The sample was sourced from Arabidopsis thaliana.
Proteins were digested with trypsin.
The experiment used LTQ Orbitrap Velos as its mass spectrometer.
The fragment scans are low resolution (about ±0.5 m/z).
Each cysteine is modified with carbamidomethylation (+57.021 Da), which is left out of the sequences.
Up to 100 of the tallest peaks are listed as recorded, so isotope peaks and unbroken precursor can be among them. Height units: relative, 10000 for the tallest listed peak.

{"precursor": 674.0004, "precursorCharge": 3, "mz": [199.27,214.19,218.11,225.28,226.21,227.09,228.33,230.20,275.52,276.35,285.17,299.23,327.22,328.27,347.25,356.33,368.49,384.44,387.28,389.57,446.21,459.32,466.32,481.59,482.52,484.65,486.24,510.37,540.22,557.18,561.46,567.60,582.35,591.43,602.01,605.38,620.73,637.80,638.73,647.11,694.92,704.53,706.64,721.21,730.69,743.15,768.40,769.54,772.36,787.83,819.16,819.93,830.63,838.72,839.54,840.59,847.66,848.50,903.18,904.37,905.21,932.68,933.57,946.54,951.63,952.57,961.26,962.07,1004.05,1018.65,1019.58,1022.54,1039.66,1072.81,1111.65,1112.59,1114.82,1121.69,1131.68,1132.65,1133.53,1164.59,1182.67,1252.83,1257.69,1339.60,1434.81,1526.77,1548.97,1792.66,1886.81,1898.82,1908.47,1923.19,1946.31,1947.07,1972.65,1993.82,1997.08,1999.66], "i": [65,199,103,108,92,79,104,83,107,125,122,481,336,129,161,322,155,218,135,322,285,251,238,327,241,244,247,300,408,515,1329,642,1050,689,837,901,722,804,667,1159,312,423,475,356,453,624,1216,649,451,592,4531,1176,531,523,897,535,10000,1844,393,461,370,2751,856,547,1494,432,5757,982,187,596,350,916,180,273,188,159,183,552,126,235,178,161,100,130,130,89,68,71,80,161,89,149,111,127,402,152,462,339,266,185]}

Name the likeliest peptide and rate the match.
- VGGIGPNVSKDDLEEEFSK 99%

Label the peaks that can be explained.
299.23 is a4 | 327.22 is b4 | 356.33 is a5 | 510.37 is y4 | 561.46 is b12-H2O++ | 704.53 is y12-H2O++ | 768.40 is y6 | 769.54 is y6 13C | 819.16 is y14++ | 847.66 is y15++ | 932.68 is y17++ | 961.26 is y18++

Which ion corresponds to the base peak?
The ion at m/z 847.66 is y15++, corresponding to the last 15 residues (GPNVSKDDLEEEFSK), charge 2+.

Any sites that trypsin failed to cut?
The peptide has 1, after K10.

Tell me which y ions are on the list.
y4, y6, y14, y15, y17 and y18.

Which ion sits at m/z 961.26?
The peak at m/z 961.26 is y18++: the last 18 residues (GGIGPNVSKDDLEEEFSK), charge 2+.